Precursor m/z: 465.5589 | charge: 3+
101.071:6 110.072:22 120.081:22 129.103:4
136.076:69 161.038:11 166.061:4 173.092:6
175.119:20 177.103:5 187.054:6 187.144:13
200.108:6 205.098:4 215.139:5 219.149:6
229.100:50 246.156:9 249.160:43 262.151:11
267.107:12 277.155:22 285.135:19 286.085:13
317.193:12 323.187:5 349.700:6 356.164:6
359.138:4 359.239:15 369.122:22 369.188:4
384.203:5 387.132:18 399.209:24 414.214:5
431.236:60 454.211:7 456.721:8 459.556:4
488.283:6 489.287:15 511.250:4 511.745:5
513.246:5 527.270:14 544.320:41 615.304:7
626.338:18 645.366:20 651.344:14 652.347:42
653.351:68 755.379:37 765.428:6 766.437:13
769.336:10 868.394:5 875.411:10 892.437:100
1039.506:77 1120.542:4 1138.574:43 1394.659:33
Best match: C(pyrocam)IVFHEVQHSR (prob. 75%)
Measured neutral mass: 1393.655 Da
Labelled peaks:
101.071:6 [immonium Q] 110.072:22 [immonium H] 120.081:22 [immonium F] 129.103:4 [?]
136.076:69 [?] 161.038:11 [?] 166.061:4 [?] 173.092:6 [?]
175.119:20 [y(1)] 177.103:5 [?] 187.054:6 [?] 187.144:13 [?]
200.108:6 [y(3)^2] 205.098:4 [?] 215.139:5 [?] 219.149:6 [?]
229.100:50 [a(2)] 246.156:9 [?] 249.160:43 [?] 262.151:11 [y(2)]
267.107:12 [internal HE] 277.155:22 [?] 285.135:19 [internal FH] 286.085:13 [?]
317.193:12 [?] 323.187:5 [?] 349.700:6 [?] 356.164:6 [b(3)]
359.138:4 [?] 359.239:15 [?] 369.122:22 [?] 369.188:4 [y(6)-H2O^2]
384.203:5 [internal VFH] 387.132:18 [?] 399.209:24 [y(3)] 414.214:5 [?]
431.236:60 [?] 454.211:7 [?] 456.721:8 [?] 459.556:4 [prec-H2O^3]
488.283:6 [?] 489.287:15 [?] 511.250:4 [y(8)-H2O^2] 511.745:5 [y(8)-NH3^2]
513.246:5 [internal VFHE] 527.270:14 [y(4)] 544.320:41 [?] 615.304:7 [?]
626.338:18 [y(5)] 645.366:20 [?] 651.344:14 [?] 652.347:42 [?]
653.351:68 [?] 755.379:37 [y(6)] 765.428:6 [?] 766.437:13 [?]
769.336:10 [b(6)] 868.394:5 [b(7)] 875.411:10 [y(7)-NH3] 892.437:100 [y(7)]
1039.506:77 [y(8)] 1120.542:4 [?] 1138.574:43 [y(9)] 1394.659:33 [prec]

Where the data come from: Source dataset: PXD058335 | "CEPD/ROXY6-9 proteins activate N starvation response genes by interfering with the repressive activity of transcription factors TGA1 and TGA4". The sample was sourced from Arabidopsis thaliana. The sample: strain: Col-0; material: root; treatment: biotin 150 µM, 1 h; extract: streptavidin pull-down of biotinylated proteins. Digestion of the proteins employed trypsin. The mass spectrometer was Q Exactive HF. Note that fragments of known charge are reported as if singly charged.